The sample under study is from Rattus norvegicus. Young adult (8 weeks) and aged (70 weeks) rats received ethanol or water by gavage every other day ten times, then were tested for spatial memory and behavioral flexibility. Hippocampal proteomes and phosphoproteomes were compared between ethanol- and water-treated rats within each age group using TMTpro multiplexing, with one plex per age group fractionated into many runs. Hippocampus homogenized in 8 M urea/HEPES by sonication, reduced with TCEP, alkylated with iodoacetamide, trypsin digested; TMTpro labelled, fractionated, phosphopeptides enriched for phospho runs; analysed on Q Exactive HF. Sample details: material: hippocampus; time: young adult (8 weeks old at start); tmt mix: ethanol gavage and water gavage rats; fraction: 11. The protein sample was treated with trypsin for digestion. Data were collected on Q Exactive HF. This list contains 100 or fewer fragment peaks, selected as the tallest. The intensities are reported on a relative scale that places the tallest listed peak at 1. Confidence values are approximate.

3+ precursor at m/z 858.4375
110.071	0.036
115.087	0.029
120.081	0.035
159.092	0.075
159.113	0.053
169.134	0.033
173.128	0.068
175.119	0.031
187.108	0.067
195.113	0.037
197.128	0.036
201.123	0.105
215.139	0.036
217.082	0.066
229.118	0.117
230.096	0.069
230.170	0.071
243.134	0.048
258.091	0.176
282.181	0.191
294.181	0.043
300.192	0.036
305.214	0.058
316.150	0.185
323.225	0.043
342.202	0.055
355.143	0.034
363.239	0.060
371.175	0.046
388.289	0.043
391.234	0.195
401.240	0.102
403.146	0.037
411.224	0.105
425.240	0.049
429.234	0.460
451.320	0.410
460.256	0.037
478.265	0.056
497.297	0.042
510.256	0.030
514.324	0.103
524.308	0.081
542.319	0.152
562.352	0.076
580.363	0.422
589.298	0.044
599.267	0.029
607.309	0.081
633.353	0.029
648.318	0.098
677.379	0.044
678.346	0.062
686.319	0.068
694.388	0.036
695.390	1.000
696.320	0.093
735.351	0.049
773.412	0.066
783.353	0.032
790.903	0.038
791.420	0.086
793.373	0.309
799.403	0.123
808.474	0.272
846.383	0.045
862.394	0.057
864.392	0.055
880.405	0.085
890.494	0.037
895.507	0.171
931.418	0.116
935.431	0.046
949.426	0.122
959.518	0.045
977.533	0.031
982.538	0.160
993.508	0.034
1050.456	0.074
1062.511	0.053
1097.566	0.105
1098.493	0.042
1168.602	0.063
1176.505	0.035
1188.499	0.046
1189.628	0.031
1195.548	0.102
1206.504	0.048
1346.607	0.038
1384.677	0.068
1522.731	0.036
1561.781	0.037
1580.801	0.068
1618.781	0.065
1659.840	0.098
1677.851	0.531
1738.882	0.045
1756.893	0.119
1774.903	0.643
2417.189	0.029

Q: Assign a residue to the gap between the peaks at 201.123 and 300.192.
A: gap=99.069; residue=valine (V); residue mass=99.068

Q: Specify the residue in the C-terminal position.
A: Lysine (K).

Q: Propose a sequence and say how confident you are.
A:
#1 LSVEIPC[Carbamidomethyl]PPPVSEADSSIDEK[TMTpro] (very high, 99%)

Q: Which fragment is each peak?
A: int(SV-CO) at 159.11 | int(PV-CO) at 169.13 | a2+ at 173.13 | int(SV) at 187.11 | int(PP) at 195.11 | int(PV) at 197.13 | b2+ at 201.12 | int(EI-CO) at 215.14 | int(SE) at 217.08 | int(VE) at 229.12 | int(PC[Carbamidomethyl]-CO) at 230.10 | int(EI) at 243.13 | int(PC[Carbamidomethyl]) at 258.09 | b3-H2O+ at 282.18 | int(PPV) at 294.18 | b3+ at 300.19 | intact tag at 305.21 | int(SVE) at 316.15 | int(VEI) at 342.20 | int(PC[Carbamidomethyl]P) at 355.14 | int(IPC[Carbamidomethyl]) at 371.18 | int(PPPV) at 391.23 | a4+ at 401.24 | int(SEAD) at 403.15 | b4-H2O+ at 411.22 | b4+ at 429.23 | y1+ at 451.32 | int(PPPVS) at 478.27 | int(PPVSE) at 510.26 | a5+ at 514.32 | b5-H2O+ at 524.31 | b5+ at 542.32 | y2-H2O+ at 562.35 | y2+ at 580.36 | int(PVSEAD) at 599.27 | int(PPPVSE) at 607.31 | int(PC[Carbamidomethyl]PPPV) at 648.32 | y3-H2O+ at 677.38 | y3+ at 695.39 | y12++ at 790.90 | b7+ at 799.40 | y4+ at 808.47 | y5+ at 895.51 | y6+ at 982.54 | b9+ at 993.51 | y7+ at 1097.57 | y8+ at 1168.60 | b11+ at 1189.63 | y10+ at 1384.68 | y12+ at 1580.80 | y13-H2O+ at 1659.84 | y13+ at 1677.85 | y14-H2O+ at 1756.89 | y14+ at 1774.90

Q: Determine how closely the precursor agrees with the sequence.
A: theoretical_mz=858.4374; error=+0.1 ppm.

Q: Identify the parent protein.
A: Microtubule-associated protein 2 (Map2, P15146), residues 1176 to 1196.